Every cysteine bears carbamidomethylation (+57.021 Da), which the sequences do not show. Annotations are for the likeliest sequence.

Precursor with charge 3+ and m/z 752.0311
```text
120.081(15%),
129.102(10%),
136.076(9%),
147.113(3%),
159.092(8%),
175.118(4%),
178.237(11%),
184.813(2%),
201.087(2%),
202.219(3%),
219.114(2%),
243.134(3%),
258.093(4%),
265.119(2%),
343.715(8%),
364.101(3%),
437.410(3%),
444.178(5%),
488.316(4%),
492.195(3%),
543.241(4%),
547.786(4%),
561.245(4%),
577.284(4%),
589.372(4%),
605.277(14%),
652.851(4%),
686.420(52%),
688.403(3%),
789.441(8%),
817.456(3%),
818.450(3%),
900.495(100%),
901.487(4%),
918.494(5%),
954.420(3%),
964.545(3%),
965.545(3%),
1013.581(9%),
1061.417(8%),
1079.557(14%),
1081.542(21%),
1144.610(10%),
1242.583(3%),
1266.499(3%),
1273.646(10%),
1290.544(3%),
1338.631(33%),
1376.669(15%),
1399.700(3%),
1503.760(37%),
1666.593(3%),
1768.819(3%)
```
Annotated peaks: 129.102 y1-H2O+ | 136.076 immonium Y | 147.113 y1+ | 444.178 b5-H2O+ | 488.316 y4+ | 543.241 b6-H2O+ | 561.245 b6+ | 789.441 y7+ | 918.494 y8+ | 1081.542 y9+ | 1338.631 y11+
Best match: SSADTVILEPCYETAEDILK (confidence 0.90)
Formula: C97H156N22O37S; Monoisotopic mass: 2253.0722 Da; Explained intensity: 21%; Cleavages seen: 7 of 19; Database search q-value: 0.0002; Protein: Uncharacterized protein LOC113494676 isoform X1 (LOC113494676, A0A7E5VKP1); Residues: 141-160; Measured neutral mass: 2253.071 Da

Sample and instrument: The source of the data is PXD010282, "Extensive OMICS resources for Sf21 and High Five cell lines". Species in the dataset: Spodoptera frugiperda and Trichoplusia ni. Recorded for this sample: strain: High Five; material: cells; extract: tryptic peptides, high pH reversed-phase prefractionated; method: MaxQuant Andromeda peak list, HCD FTMS. The proteins underwent trypsin digestion. Processing: isotope clusters collapsed and converted to charge 1; other peaks left as measured.